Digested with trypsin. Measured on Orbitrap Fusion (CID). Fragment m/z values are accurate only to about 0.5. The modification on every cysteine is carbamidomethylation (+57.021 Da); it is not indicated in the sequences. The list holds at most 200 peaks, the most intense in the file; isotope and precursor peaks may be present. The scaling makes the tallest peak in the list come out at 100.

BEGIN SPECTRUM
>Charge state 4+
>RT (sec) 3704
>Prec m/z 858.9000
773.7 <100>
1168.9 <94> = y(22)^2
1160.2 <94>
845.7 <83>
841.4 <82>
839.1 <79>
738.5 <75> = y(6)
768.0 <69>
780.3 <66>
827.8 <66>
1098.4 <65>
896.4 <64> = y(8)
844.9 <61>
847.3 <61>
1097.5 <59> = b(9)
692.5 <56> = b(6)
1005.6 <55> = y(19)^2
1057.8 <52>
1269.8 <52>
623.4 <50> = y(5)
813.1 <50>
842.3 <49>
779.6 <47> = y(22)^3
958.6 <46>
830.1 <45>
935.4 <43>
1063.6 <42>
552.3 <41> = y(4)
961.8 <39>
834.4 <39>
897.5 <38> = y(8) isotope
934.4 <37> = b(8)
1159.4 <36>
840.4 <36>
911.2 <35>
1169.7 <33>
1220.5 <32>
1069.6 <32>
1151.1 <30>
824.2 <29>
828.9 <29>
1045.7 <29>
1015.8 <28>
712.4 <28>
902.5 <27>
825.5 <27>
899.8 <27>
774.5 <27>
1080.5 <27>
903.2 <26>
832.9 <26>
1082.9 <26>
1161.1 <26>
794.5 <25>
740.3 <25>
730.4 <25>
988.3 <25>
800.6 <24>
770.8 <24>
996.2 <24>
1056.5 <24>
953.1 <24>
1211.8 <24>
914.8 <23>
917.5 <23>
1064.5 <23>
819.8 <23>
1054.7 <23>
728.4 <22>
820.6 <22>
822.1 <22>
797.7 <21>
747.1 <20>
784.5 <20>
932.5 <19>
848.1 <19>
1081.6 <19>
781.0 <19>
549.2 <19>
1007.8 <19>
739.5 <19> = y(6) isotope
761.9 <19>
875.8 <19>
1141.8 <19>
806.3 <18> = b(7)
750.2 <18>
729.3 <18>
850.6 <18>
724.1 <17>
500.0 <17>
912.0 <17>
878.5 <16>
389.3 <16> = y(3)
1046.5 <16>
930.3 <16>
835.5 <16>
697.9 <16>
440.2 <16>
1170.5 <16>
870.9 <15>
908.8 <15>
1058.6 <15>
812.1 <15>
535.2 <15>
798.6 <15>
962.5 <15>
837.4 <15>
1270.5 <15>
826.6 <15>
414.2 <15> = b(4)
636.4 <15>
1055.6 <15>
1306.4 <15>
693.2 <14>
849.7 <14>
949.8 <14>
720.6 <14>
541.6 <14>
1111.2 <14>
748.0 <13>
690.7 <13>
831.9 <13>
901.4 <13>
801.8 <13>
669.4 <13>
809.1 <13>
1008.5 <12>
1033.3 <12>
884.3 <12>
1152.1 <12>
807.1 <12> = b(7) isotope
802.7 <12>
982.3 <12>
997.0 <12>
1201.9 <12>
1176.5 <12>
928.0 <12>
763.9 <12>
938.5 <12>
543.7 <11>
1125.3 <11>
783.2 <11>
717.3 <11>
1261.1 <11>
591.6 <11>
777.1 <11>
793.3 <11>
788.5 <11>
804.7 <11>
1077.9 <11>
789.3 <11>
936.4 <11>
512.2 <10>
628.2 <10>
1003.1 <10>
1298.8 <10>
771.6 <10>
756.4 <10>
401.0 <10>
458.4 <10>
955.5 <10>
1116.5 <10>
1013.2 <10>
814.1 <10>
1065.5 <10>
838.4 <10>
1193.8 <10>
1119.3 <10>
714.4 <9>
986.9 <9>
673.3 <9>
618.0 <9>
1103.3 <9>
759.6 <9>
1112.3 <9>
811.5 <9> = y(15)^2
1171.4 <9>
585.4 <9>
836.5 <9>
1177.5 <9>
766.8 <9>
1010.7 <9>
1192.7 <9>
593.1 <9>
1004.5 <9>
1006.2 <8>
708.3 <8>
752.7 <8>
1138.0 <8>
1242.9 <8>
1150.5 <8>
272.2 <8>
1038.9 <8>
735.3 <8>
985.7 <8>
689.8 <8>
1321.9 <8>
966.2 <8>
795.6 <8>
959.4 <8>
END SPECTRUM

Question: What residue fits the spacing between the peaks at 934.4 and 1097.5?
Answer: Peak-to-peak difference 163.1; matches tyrosine (Y), residue mass 163.1.

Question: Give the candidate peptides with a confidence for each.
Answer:
#1 NLADFMNQYPQTSTTVEGHTDSVGTDAYNQK: secure, 99%